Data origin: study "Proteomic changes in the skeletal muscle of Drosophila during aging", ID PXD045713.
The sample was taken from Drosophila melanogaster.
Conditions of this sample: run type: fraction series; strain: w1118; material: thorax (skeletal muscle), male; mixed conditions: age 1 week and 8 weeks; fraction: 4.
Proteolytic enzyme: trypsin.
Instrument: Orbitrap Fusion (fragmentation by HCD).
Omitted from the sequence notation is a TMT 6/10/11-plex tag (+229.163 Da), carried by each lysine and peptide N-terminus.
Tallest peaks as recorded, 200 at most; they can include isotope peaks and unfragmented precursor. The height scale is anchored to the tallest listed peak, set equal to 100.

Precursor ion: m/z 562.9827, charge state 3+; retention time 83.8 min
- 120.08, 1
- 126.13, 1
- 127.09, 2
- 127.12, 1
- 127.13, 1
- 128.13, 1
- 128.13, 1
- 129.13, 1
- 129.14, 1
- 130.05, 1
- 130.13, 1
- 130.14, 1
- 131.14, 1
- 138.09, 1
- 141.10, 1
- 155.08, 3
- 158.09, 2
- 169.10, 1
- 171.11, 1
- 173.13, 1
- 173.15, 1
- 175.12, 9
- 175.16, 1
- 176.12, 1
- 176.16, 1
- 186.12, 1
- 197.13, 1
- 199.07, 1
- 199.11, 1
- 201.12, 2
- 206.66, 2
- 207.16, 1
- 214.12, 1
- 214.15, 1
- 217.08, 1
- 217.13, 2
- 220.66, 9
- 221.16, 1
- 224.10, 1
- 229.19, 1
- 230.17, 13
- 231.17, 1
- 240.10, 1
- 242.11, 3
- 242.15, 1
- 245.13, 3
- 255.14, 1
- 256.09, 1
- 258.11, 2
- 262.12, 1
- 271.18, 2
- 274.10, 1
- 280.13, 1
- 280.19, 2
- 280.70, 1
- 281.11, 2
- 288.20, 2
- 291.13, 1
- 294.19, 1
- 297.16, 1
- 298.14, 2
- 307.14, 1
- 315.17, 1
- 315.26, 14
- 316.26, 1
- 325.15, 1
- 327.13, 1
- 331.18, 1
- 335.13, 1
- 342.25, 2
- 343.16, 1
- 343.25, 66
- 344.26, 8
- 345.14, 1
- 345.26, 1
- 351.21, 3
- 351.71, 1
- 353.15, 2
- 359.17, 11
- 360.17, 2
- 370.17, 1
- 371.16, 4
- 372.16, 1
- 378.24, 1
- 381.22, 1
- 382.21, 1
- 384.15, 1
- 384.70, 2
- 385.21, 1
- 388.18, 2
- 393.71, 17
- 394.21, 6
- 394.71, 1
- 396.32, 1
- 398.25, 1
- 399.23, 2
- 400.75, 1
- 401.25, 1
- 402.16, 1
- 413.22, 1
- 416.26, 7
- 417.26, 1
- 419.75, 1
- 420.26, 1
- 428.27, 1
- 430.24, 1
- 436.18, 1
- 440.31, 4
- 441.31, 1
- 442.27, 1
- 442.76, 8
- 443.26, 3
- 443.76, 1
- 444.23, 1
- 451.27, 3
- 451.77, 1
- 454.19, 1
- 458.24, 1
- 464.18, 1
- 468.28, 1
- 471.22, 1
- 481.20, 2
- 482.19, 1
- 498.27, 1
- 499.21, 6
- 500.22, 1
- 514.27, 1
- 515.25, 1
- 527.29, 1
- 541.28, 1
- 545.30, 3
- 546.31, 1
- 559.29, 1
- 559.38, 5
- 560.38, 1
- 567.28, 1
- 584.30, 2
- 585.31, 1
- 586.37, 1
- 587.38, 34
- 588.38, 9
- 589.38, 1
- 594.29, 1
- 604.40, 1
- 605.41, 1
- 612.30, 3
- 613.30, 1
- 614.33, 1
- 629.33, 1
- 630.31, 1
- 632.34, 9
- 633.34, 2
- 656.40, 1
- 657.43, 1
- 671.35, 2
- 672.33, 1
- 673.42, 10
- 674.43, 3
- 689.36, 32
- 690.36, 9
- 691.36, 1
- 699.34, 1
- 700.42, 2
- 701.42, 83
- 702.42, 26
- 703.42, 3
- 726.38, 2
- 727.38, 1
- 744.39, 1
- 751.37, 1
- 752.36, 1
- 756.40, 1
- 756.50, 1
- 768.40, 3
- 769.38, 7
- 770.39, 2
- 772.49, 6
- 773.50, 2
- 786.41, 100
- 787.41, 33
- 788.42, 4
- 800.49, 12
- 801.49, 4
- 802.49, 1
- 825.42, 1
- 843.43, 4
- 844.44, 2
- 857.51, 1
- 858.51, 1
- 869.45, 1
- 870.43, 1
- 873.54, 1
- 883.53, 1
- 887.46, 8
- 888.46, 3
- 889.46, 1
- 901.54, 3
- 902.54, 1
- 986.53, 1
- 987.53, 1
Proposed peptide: IPFNVTPGSEQIR
Probability correct: 0.99
Mass error: -2.4 ppm; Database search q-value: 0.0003; Neutral mass: 1685.926 Da; Stretches of unproven order: none
What each peak is: 175.12 = y1, 288.20 = y2, 416.26 = y3, 545.30 = y4, 632.34 = y5, 689.36 = y6, 786.41 = y7, 393.71 = y7 2+, 887.46 = y8, 444.23 = y8 2+, 986.53 = y9, 343.25 = b1, 440.31 = b2, 587.38 = b3, 701.42 = b4, 800.49 = b5, 901.54 = b6, 158.09 = y1-NH3, 271.18 = y2-NH3, 398.25 = y3-H2O, 399.23 = y3-NH3, 527.29 = y4-H2O, 614.33 = y5-H2O, 671.35 = y6-H2O, 672.33 = y6-NH3, 768.40 = y7-H2O, 769.38 = y7-NH3, 384.70 = y7-H2O 2+, 869.45 = y8-H2O, 870.43 = y8-NH3, 883.53 = b6-H2O, 315.26 = a1, 559.38 = a3, 673.42 = a4, 772.49 = a5, 873.54 = a6, 127.09 = PG-CO internal, 155.08 = PG internal, 171.11 = TP-CO internal, 173.13 = VT-CO internal, 186.12 = NV-CO internal, 199.07 = SE-H2O internal, 199.11 = TP internal, 201.12 = VT internal, 214.12 = NV internal, 214.15 = QI-CO internal, 217.08 = SE internal, 217.13 = PF-CO internal, 224.10 = PGS-H2O internal, 240.10 = EQ-H2O internal, 242.11 = PGS internal, 242.15 = QI internal, 245.13 = PF internal, 256.09 = GSE-H2O internal, 258.11 = EQ internal, 262.12 = FN internal, 274.10 = GSE internal, 297.16 = NVT-H2O internal, 315.17 = NVT internal, 327.13 = SEQ-H2O internal, 343.16 = TPGS internal, 345.14 = SEQ internal, 359.17 = PFN internal, 371.16 = PGSE internal, 402.16 = GSEQ internal, 458.24 = PFNV internal, 499.21 = PGSEQ internal, 559.29 = PFNVT internal, 612.30 = PGSEQI internal, 120.08 = Imm-F, 230.17 = cleaved tag, 126.13 = tag reporter, 127.12 = tag reporter, 127.13 = tag reporter, 128.13 = tag reporter, 128.13 = tag reporter, 129.13 = tag reporter, 129.14 = tag reporter, 130.13 = tag reporter, 130.14 = tag reporter, 131.14 = tag reporter, 176.12 = y1 13C, 231.17 = cleaved tag 13C, 316.26 = a1 13C, 344.26 = b1 13C, 345.26 = b1 13C2, 360.17 = PFN internal 13C, 372.16 = PGSE internal 13C, 385.21 = y7-H2O 2+ 13C, 394.21 = y7 2+ 13C, 394.71 = y7 2+ 13C2, 417.26 = y3 13C, 441.31 = b2 13C, 500.22 = PGSEQ internal 13C, 546.31 = y4 13C, 560.38 = a3 13C, 588.38 = b3 13C, 589.38 = b3 13C2, 613.30 = PGSEQI internal 13C, 633.34 = y5 13C, 674.43 = a4 13C, 690.36 = y6 13C, 691.36 = y6 13C2, 702.42 = b4 13C, 703.42 = b4 13C2, 770.39 = y7-NH3 13C, 773.50 = a5 13C, 787.41 = y7 13C, 788.42 = y7 13C2, 801.49 = b5 13C, 802.49 = b5 13C2, 888.46 = y8 13C, 889.46 = y8 13C2, 902.54 = b6 13C, 987.53 = y9 13C